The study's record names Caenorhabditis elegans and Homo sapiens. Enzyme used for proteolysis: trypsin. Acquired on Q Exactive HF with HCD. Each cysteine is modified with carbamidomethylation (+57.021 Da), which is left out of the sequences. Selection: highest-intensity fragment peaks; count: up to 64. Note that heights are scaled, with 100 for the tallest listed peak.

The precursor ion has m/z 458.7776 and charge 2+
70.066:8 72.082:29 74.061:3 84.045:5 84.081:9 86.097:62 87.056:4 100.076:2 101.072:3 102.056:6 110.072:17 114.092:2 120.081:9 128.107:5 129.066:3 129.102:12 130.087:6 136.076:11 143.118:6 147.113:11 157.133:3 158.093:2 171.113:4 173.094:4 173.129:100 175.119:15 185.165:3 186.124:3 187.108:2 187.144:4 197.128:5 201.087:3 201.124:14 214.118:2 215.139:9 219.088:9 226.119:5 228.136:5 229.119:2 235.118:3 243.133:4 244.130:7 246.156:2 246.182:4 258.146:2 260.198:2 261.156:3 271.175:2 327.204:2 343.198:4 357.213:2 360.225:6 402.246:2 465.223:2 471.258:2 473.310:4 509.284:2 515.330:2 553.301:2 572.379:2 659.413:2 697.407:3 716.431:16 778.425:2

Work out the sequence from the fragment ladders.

Precursor at m/z 458.7776 and 2+, hence neutral mass 915.541 Da.

y series, read from the C-terminus, starting from water plus a proton (19.018):
y1 147.113: +128.095 = K
y2 246.182: +99.069 = V
y3 360.225: +114.043 = N
y4 473.310: +113.085 = L/I
y5 572.379: +99.069 = V
y6 659.413: +87.034 = S
y7 716.431: +57.018 = G
Remaining mass between the last y ion and MH+: 200.12 = a gap that could be L/I + S, or T + V

With a proton (1.007) as the starting point, the b ladder from the N-terminus reads:
b2 201.124: +200.117 = a gap that could be L/I + S, or T + V
b3 258.146: +57.022 = G

Sequence with mass gaps: <200.117>GSVLNVK. Leu and Ile weigh the same, so both are written L.

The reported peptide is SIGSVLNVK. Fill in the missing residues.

SI weighs 200.116, for the gap of 200.117.
Its calculated mass is 915.539 Da, and the precursor gives 915.541.

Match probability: 99%
Peak assignments: 173.129 (a2); 86.097 (immonium L/I); 72.082 (immonium V); 716.431 (y7); 201.124 (b2); 129.102 (y1-H2O); 147.113 (y1); 84.081 (immonium K-NH3); 244.130 (int. GSV); 360.225 (y3); 130.087 (y1-NH3); 143.118 (int. IG-CO); 226.119 (int. GSV-H2O); 228.136 (int. LN); 171.113 (int. IG); 87.056 (immonium N); 246.182 (y2); 343.198 (y3-NH3); 473.310 (y4); 186.124 (int. NV-CO); 572.379 (y5); 357.213 (int. IGSV); 659.413 (y6); 258.146 (b3); 327.204 (int. VLN); 187.108 (int. SV); 214.118 (int. NV)